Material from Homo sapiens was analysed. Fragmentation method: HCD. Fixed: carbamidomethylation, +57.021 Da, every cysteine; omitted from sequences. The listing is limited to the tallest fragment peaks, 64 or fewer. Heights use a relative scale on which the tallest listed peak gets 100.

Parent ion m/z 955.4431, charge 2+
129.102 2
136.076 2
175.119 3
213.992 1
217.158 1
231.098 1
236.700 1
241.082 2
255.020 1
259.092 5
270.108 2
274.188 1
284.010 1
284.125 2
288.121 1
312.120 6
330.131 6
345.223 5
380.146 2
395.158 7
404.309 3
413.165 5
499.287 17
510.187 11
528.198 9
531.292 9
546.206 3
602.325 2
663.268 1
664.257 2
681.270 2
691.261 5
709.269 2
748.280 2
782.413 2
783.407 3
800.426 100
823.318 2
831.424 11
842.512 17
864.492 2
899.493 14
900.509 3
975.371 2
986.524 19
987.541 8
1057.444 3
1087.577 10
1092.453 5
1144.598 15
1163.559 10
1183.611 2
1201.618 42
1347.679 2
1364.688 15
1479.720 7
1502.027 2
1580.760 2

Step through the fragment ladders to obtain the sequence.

The precursor sits at m/z 955.4431 with charge 2+, so the neutral mass is 1908.872 Da.

y ladder, read from the C-terminal end, beginning with water plus a proton (19.018):
y1 175.119: +156.101 = R
y2 274.188: +99.069 = V
y3 345.223: +71.035 = A
y 531.292: +186.069 = a gap that may be W, or A + D, or E + G (this step gives no order)
y 602.325: +71.033 = A
y 800.426: +198.101 = a gap that may be P + T (this step gives no order)
y 899.493: +99.067 = V
y 986.524: +87.031 = S
y 1087.577: +101.053 = T
y 1144.598: +57.021 = G
y 1201.618: +57.020 = G
y 1364.688: +163.070 = Y
y 1479.720: +115.032 = D
y 1580.760: +101.040 = T
How far from the last y ion to MH+? 329.12 = a gap that this step does not resolve

b ions in order from the N-terminus, measured from a proton (1.007):
b2 259.092: +258.085 = a gap consistent with E + E
b3 330.131: +71.039 = A
b5 546.206: +216.075 = a gap that may be D + T, or E + S (this step gives no order)
b6 709.269: +163.063 = Y
b 823.318: +114.049 = a gap consistent with N, or G + G

These steps get as far as {258.085}ATDYGGTSV{198.101}A{186.069}AVR, leaving the gaps open.

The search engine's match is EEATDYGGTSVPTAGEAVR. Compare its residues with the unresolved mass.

The gap of 258.085 is EE, calculated 258.085.
The gap of 198.101 is PT, calculated 198.100.
The gap of 186.069 is GE, calculated 186.064.
Whole peptide: calculated 1908.870 Da, measured 1908.872.

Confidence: 99%
Interpreted peaks: [(136.076, "Y immonium"), (175.119, "y1"), (231.098, "a2"), (241.082, "b2-H2O"), (259.092, "b2"), (270.108, "internal ATD-H2O"), (274.188, "y2"), (288.121, "internal ATD"), (312.120, "b3-H2O"), (330.131, "b3"), (345.223, "y3"), (380.146, "internal TDY"), (413.165, "b4-H2O"), (528.198, "b5-H2O"), (531.292, "y5"), (546.206, "b5"), (602.325, "y6"), (681.270, "a6"), (691.261, "b6-H2O"), (709.269, "b6"), (748.280, "b7-H2O"), (782.413, "y8-H2O"), (783.407, "y8-NH3"), (800.426, "y8"), (823.318, "b8"), (899.493, "y9"), (986.524, "y10"), (1087.577, "y11"), (1092.453, "b11-H2O"), (1144.598, "y12"), (1183.611, "y13-H2O"), (1201.618, "y13"), (1364.688, "y14"), (1479.720, "y15"), (1580.760, "y16")]